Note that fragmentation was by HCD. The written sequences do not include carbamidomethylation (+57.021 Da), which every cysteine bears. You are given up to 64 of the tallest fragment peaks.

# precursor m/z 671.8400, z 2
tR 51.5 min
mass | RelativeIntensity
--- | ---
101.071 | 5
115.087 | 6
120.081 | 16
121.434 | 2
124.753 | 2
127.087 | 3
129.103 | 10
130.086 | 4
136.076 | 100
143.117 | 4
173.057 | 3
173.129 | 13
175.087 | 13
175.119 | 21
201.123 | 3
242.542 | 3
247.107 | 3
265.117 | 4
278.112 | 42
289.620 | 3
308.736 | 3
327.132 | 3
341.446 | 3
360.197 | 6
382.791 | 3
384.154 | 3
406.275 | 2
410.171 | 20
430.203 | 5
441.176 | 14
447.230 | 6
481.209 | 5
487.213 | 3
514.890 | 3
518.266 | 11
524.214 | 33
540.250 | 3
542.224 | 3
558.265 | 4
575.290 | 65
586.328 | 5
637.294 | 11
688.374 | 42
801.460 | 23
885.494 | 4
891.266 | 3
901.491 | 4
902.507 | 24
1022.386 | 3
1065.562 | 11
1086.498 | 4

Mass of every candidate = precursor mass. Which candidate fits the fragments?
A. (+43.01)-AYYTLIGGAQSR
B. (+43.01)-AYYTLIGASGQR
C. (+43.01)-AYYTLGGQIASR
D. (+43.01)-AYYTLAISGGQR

(B)
Looking at matched b and y ions, we get 10 for A, 12 for B, 8 for C and 9 for D.

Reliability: high, 99%
Identified fragments: imm Q 101.071, imm Y 136.076, y1+ 175.119, YT-H2O internal 247.107, YT internal 265.117, b2+ 278.112, YY internal 327.132, y3+ 360.197, y4-NH3+ 430.203, b3+ 441.176, y4+ 447.230, y5+ 518.266, b4-H2O+ 524.214, b4+ 542.224, y6-NH3+ 558.265, y6+ 575.290, b5-H2O+ 637.294, y7+ 688.374, y8+ 801.460, y9+ 902.507, y10+ 1065.562